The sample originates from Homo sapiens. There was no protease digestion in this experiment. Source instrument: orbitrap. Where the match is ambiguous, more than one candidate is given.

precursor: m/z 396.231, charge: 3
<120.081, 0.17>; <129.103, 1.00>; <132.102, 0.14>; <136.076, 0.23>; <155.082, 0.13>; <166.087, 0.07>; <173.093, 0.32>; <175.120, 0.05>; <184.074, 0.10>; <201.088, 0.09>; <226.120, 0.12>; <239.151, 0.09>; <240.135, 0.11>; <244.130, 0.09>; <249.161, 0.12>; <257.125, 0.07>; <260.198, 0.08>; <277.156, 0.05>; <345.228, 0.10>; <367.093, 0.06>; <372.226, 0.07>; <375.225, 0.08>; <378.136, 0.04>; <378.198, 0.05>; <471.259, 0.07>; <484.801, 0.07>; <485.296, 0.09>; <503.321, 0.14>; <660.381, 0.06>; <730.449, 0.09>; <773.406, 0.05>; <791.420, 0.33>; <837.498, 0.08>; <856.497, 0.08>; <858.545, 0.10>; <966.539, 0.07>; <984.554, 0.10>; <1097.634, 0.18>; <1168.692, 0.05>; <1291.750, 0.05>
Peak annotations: 173.09 -> a2, 1097.63 -> y9-H2O, 503.32 -> y4, 132.10 -> y1, 858.55 -> y7, 485.30 -> y8-NH3^2, 730.45 -> y6, 201.09 -> b2, 375.23 -> y3, 260.20 -> y2, 484.80 -> y8-H2O^2, 471.26 -> int(NIKD), 372.23 -> int(KDK)
Peptide call: AEQKNIKDKL
Confidence in the match: confident
Modifications: none
Theoretical neutral mass: 1185.6717 Da
Explained intensity: 30%
Cleavages seen: 7 of 9
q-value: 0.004
Source protein: PHD finger protein 14 (PHF14, O94880)